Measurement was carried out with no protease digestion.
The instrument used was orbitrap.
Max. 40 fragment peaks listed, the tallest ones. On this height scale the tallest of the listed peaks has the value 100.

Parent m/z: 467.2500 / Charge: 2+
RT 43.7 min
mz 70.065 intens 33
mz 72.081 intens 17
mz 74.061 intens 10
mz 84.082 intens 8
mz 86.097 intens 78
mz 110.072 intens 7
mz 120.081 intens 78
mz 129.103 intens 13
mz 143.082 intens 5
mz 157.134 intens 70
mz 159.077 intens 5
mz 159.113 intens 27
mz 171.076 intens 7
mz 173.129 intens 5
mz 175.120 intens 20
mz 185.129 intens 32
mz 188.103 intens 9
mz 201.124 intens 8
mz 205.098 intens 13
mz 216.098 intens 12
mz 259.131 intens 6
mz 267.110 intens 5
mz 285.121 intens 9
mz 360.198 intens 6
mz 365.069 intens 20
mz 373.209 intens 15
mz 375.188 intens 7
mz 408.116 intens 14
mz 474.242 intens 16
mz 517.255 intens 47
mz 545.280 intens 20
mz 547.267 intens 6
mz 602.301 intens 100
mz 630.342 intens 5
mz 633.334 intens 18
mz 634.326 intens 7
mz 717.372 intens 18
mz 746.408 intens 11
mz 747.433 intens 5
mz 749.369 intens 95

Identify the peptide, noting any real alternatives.
ALFGANANR
Est. probability: 99%

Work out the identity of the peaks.
L/I immonium = 86.097, F immonium = 120.081, a2 = 157.134, y1 = 175.120, b2 = 185.129, internal FG = 205.098, y3 = 360.198, y7²⁺ = 375.188, y4 = 474.242, y5 = 545.280, y6 = 602.301, y7 = 749.369

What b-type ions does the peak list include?
b2.

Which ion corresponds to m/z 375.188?
m/z 375.188 is y7²⁺: the last 7 residues (FGANANR), charge 2+.

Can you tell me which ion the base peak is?
m/z 602.301, ion y6, the last 6 residues (GANANR), charge 1+.